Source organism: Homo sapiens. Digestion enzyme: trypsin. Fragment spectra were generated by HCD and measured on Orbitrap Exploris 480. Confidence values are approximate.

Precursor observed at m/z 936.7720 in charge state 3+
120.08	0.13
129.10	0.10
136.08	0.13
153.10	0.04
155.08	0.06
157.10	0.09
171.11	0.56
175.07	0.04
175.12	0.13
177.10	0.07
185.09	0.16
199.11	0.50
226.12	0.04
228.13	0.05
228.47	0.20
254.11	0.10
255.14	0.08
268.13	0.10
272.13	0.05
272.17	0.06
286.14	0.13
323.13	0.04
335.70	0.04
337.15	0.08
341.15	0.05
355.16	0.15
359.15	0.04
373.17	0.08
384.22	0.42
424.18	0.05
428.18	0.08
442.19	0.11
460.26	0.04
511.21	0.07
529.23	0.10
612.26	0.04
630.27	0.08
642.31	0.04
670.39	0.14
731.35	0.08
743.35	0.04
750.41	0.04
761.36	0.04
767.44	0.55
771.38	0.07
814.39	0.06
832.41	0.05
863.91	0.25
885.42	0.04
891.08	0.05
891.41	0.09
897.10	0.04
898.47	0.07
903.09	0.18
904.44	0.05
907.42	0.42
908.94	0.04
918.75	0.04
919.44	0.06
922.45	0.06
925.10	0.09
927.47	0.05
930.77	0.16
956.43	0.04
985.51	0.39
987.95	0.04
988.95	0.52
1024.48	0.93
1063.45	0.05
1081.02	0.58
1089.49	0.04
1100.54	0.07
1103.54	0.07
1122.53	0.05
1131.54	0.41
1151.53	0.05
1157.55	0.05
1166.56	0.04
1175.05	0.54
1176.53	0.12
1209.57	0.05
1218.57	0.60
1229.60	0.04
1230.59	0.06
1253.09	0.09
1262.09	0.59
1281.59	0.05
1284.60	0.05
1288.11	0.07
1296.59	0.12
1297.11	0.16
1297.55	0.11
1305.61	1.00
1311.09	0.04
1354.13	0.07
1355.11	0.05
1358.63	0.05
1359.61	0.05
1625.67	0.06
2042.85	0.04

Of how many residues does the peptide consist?
Number of residues: 26.

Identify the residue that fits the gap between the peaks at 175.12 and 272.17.
The separation is 97.05, consistent with proline (P) at residue mass 97.05.

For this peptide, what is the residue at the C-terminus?
Arginine, i.e. R.

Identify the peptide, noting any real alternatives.
TPSSSSTLAYSPRDEEDSMPPISTPR (99%)

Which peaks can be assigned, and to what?
136.08 is Y immonium; 157.10 is PS-CO internal; 171.11 is a2+; 175.07 is SS internal; 175.12 is y1+; 185.09 is PS internal; 199.11 is b2+; 254.11 is PSS-H2O internal; 255.14 is y2-NH3+; 268.13 is b3-H2O+; 272.13 is PSS internal; 272.17 is y2+; 286.14 is b3+; 335.70 is y6++; 355.16 is b4-H2O+; 359.15 is PSSS internal; 373.17 is b4+; 384.22 is y7++; 529.23 is b6-H2O+; 630.27 is b7-H2O+; 670.39 is y6+; 743.35 is b8-H2O+; 750.41 is y7-NH3+; 767.44 is y7+; 814.39 is b9-H2O+; 832.41 is b9+; 863.91 is y15++; 903.09 is y25+++; 907.42 is y16++; 930.77 is precursor-H2O+++; 985.51 is y9+; 988.95 is y17++; 1024.48 is y18++; 1081.02 is y19++; 1100.54 is y10+; 1122.53 is y20-H2O++; 1131.54 is y20++; 1209.57 is y22-H2O++; 1218.57 is y22++; 1229.60 is y11+; 1253.09 is y23-H2O++; 1262.09 is y23++; 1296.59 is y24-H2O++; 1305.61 is y24++; 1354.13 is y25++; 1358.63 is y12+